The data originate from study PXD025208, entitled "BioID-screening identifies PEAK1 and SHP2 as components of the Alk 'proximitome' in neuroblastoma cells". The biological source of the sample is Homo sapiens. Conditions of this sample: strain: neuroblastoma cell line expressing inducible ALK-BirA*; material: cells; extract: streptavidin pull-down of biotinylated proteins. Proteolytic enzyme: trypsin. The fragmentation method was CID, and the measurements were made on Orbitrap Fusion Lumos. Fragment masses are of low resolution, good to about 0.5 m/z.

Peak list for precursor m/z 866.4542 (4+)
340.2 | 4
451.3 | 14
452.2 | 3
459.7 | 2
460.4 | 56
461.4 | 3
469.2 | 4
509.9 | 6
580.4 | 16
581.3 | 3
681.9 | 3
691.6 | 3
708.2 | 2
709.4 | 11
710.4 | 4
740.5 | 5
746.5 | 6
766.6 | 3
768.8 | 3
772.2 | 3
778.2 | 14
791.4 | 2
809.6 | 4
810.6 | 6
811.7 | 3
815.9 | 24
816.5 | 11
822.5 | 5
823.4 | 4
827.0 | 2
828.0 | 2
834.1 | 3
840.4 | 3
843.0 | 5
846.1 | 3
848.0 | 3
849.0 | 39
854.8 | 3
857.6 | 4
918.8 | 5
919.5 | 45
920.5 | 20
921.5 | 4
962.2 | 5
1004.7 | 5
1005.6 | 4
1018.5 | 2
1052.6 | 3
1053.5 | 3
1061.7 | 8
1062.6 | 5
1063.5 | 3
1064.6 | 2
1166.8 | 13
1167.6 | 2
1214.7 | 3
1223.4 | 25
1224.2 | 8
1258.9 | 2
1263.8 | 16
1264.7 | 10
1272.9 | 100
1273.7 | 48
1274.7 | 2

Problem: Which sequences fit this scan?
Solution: LTEVQDDK(+304.21)EEEEEENPLLVPLEEK(+304.21)
Probability: 99%

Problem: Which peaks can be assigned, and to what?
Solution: 451.3 (y1+), 580.4 (y2+), 709.4 (y3+), 822.5 (y4+), 919.5 (y5+), 460.4 (y5++), 1018.5 (y6+), 857.6 (y12++), 1061.7 (b15++), 1166.8 (b17++), 1223.4 (b18++), 1272.9 (b19++), 1263.8 (b19-H2O++), 452.2 (y1+ M+1), 581.3 (y2+ M+1), 710.4 (y3+ M+1), 920.5 (y5+ M+1)

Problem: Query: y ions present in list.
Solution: y1, y2, y3, y4, y5, y6 and y12.

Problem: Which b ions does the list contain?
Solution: b15, b17, b18 and b19.

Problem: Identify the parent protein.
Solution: pre-rRNA 2'-O-ribose RNA methyltransferase FTSJ3 (FTSJ3, Q8IY81), residues 495 to 518.